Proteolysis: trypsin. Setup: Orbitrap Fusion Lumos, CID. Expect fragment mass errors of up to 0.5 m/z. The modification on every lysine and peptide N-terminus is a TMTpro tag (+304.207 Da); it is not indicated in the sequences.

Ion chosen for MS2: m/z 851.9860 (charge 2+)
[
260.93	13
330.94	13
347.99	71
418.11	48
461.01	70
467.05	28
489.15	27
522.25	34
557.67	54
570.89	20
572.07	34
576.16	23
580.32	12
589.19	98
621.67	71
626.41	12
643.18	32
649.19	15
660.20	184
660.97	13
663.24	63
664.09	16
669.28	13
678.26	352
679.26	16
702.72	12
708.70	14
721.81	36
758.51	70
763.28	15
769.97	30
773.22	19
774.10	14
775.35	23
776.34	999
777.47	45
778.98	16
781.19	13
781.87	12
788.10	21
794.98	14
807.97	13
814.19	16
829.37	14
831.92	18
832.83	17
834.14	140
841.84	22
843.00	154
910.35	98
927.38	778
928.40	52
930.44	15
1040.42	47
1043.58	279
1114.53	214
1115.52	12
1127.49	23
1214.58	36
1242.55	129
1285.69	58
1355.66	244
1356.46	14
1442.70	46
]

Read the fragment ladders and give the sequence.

The precursor m/z of 851.9860 at charge 2+ translates to a neutral mass of 1701.957 Da.

For the y series, read from the C-terminus and start from water plus a proton (19.018):
y? 347.99: +328.97 = a gap that this step does not resolve
y? 461.01: +113.02 = L/I
y? 589.19: +128.18 = Q
y? 660.20: +71.01 = A
y? 927.38: +267.18 = a gap that this step does not resolve
y? 1040.42: +113.04 = L/I
y? 1127.49: +87.07 = S
Between the last y ion and the whole peptide (MH+): 575.47 = possibly D + R, after taking off the terminal +304.21

b ions read from the N-terminal end; the starting point is a proton (1.007):
b1 418.11: +417.10 = L/I with the terminal +304.21
b2 489.15: +71.04 = A
b3 576.16: +87.01 = S
b4 663.24: +87.08 = S
b5 776.34: +113.10 = L/I
b7 930.44: +154.10 = possibly G + P
b8 1043.58: +113.14 = L/I
b9 1114.53: +70.95 = A
b10 1242.55: +128.02 = Q
b11 1355.66: +113.11 = L/I
b12 1442.70: +87.04 = S
MH+ less water exceeds the last b ion by 242.25, corresponding to possibly E + L/I, or N + Q

Reading, N- to C-terminus: LASSL[154.10 Da]LAQLS[242.25 Da] (unresolved stretches are given as masses). Read L as L or I.

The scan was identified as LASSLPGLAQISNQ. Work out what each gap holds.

- PG: calculated 154.074, observed 154.10
- NQ: calculated 242.102, observed 242.25
Its calculated mass is 1701.959 Da, and the precursor gives 1701.957.

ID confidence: high
Peaks accounted for: b5+ at 776.34; y9+ at 927.38; b8+ at 1043.58; b11+ at 1355.66; b9+ at 1114.53; y6+ at 660.20; prec-H2O++ at 843.00; b10+ at 1242.55; y5+ at 589.19; y9-NH3+ at 910.35; y3+ at 347.99; y4+ at 461.01; b4+ at 663.24; y9+ isotope at 928.40; b1+ at 418.11; y10+ at 1040.42; b12+ at 1442.70; b5+ isotope at 777.47; y5-NH3+ at 572.07; y6-NH3+ at 643.18; b2+ at 489.15; b3+ at 576.16; y11+ at 1127.49; b4+ isotope at 664.09; b7+ at 930.44; b9+ isotope at 1115.52